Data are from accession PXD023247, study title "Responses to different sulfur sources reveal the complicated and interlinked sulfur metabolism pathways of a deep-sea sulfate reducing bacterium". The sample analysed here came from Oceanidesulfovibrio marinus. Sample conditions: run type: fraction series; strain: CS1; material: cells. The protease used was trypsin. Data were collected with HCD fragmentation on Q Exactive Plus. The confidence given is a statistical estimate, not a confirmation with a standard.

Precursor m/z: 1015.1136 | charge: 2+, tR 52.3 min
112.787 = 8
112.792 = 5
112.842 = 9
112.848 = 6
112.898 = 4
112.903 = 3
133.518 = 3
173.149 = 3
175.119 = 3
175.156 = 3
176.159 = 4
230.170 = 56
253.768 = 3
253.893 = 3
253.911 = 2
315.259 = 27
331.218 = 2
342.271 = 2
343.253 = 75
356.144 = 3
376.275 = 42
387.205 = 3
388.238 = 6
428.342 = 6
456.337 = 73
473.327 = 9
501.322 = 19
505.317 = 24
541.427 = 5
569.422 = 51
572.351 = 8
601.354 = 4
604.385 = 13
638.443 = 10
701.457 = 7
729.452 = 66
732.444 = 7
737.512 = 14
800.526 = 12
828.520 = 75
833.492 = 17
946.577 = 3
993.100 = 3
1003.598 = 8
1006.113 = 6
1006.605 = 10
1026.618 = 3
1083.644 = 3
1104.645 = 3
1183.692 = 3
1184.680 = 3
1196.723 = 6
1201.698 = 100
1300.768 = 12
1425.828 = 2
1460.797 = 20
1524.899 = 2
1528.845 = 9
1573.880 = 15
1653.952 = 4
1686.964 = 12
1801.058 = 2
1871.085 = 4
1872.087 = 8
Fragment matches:
230.17 → whole tag
315.26 → a1
343.25 → b1
376.28 → y1
387.21 → internal IIC(+57.02)
428.34 → a2
456.34 → b2
505.32 → y2
541.43 → a3
569.42 → b3
601.35 → y9++
604.39 → y3
701.46 → a4
729.45 → b4
732.44 → y4
800.53 → a5
828.52 → b5
833.49 → y5
946.58 → y6
1003.60 → y7
1006.11 → prec-H2O++
1006.61 → prec-NH3++
1026.62 → b7
1083.64 → b8
1104.65 → y8
1183.69 → y9-H2O
1184.68 → y9-NH3
1196.72 → b9
1201.70 → y9
1300.77 → y10
1425.83 → b11
1460.80 → y11
1524.90 → b12
1573.88 → y12
1653.95 → b13
1686.96 → y13
Candidate: (+229.16)-IIIC(+57.02)VPTGITQVEK(+229.16)
Confidence: 0.99
Alternative assignments: none close
Mods: a TMT 6/10/11-plex tag on the N-terminus, carbamidomethylation on C4 and a TMT 6/10/11-plex tag on K14
Chemical formula: C86[13C]8H163N19[15N]2O25S
Precursor mass error: +3.3 ppm
Explained intensity: 83%
Backbone bonds with an ion: 13 of 13
Source protein: Cell shape-determining protein MreB (mreB, A0A6P1ZK34)
Species: Oceanidesulfovibrio marinus
Order not shown by the fragments: none